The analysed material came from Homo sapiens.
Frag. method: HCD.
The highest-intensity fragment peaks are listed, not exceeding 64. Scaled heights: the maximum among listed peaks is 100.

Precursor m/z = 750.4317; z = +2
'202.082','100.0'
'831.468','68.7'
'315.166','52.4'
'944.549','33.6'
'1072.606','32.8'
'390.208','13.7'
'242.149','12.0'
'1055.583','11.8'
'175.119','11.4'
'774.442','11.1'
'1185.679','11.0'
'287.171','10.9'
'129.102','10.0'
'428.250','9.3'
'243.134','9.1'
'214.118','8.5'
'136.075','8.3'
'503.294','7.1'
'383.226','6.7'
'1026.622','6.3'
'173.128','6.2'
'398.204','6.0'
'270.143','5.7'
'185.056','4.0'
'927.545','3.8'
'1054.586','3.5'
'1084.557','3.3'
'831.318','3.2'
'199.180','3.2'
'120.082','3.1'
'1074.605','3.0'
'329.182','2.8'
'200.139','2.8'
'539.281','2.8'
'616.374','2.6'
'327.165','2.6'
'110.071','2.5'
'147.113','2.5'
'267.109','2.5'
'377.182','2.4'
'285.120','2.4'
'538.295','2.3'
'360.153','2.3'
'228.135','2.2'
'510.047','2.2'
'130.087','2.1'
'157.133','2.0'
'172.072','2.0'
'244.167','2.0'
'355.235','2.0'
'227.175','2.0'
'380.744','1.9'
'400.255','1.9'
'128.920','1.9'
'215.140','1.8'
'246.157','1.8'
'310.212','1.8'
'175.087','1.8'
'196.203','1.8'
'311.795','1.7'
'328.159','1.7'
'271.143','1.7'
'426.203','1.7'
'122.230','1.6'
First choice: SNIIQLGGTIIGSAR 99%
Modifications: none | Molecular formula: C64H114N20O21 | Error: +1.4 ppm | Matched intensity: 77% | Source protein: ATP-dependent 6-phosphofructokinase, liver type (PFKL, P17858) | Location: 74-88 | Order not shown by the fragments: S1-N2, G8-T9, G12-S13
Fragment assignments:
y1 175.119
y2 246.157
y4 390.208
y5 503.294
y6 616.374
y8 774.442
y9 831.468
y10 944.549
y11 1072.606
y12 1185.679
b2 202.082
b3 315.166
b4 428.250
y11-H2O 1054.586
y11-NH3 1055.583
b2-NH3 185.056
b5-H2O 538.295
b5-NH3 539.281
a3 287.171
a4 400.255
II-CO internal 199.180
NI-CO internal 200.139
TI internal 215.140
II internal 227.175
NI internal 228.135
IQ internal 242.149
LGGT internal 329.182
IIQ internal 355.235